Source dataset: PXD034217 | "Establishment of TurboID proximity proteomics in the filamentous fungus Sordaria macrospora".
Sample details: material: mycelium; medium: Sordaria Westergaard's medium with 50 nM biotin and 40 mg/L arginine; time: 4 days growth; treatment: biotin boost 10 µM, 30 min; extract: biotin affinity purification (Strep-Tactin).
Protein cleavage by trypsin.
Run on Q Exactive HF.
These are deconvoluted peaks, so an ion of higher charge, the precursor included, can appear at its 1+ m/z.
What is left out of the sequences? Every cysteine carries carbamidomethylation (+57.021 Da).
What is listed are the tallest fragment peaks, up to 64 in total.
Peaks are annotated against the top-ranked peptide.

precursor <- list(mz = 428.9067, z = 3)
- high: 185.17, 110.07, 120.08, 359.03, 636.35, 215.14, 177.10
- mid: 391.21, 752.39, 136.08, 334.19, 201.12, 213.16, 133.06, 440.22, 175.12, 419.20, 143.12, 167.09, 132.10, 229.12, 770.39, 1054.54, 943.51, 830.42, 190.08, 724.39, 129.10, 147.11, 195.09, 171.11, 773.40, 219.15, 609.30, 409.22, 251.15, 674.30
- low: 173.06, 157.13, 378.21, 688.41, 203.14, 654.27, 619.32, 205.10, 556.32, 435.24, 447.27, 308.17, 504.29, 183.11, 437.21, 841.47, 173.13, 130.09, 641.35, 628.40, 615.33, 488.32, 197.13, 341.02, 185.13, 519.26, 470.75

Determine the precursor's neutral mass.
Take the m/z, subtract 1.00728, multiply what remains by 3, and you get 1283.698 Da.

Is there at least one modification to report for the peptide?
Negative.

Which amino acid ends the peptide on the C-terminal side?
That is asparagine (N).

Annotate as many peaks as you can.
  110.07 immonium H
  133.06 y1
  173.06 y2-17
  185.17 a2
  190.08 y2
  213.16 b2
  308.17 LGH internal
  334.19 HPV internal
  391.21 y11^3
  437.21 ELGH internal
  440.22 y4
  447.27 PVHL internal
  504.29 PVHLG internal
  619.32 y6-17
  636.35 y6
  773.40 y7
  830.42 y8
  943.51 y9
  1054.54 y10-18

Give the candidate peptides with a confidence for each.
LVELGHPVHLGN
Estimated confidence: secure, 99%